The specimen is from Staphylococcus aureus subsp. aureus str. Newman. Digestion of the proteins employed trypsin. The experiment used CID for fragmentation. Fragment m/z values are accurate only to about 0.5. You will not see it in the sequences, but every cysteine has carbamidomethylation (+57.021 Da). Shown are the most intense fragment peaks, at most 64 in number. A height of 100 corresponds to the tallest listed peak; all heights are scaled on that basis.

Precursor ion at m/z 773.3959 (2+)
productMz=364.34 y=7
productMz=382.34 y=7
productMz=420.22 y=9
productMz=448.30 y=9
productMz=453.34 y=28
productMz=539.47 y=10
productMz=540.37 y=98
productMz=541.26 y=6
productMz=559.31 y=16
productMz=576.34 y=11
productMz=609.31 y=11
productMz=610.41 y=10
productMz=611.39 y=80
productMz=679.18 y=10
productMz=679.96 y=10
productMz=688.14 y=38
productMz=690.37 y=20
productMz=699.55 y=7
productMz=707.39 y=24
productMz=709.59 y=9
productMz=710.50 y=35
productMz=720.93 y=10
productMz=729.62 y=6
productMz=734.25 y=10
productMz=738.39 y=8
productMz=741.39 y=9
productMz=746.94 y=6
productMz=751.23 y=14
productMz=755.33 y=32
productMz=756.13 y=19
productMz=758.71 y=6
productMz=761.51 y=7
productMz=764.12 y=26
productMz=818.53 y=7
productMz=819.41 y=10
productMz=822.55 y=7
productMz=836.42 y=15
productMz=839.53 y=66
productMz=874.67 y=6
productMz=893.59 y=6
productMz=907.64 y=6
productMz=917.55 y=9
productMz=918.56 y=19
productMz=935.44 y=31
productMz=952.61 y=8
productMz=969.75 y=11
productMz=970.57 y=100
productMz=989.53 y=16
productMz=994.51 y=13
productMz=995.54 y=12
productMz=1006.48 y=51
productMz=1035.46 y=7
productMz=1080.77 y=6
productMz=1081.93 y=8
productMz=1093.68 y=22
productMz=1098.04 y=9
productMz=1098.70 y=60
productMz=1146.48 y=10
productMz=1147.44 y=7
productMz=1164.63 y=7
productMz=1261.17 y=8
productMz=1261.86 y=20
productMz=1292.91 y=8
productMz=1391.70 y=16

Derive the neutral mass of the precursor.
With 1.00728 as the proton mass, (m/z − 1.00728) × 2 = 1544.777 Da.

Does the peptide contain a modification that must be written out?
Modified: yes (a heavy SILAC label on K14).

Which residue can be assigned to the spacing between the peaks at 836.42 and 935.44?
The peaks are 99.02 apart, matching valine (V) with residue mass 99.07.

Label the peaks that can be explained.
382.34 = y3; 453.34 = y4; 540.37 = y5; 611.39 = y6; 710.50 = y7; 839.53 = y8; 970.57 = y9; 1098.70 = y10; 448.30 = b4; 576.34 = b5; 707.39 = b6; 836.42 = b7; 935.44 = b8; 1006.48 = b9; 1093.68 = b10; 1164.63 = b11; 1391.70 = b13; 364.34 = y3-H2O; 822.55 = y8-NH3; 952.61 = y9-H2O; 559.31 = b5-NH3; 690.37 = b6-NH3; 818.53 = b7-H2O; 819.41 = b7-NH3; 917.55 = b8-H2O; 989.53 = b9-NH3; 1146.48 = b11-H2O; 420.22 = a4 or y8 2+; 541.26 = y5 M+1; 1147.44 = b11-H2O M+1

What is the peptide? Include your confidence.
GINYQMEVASAQVK[Label:13C(6)15N(2)]
Estimated probability: 0.99
Also possible: n/a

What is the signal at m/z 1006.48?
The m/z 1006.48 peak is b9, meaning the first 9 residues (GINYQMEVA), charge 1+.

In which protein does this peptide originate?
3-phosphoshikimate 1-carboxyvinyltransferase (aroA, A6QH15), residues 158 to 171.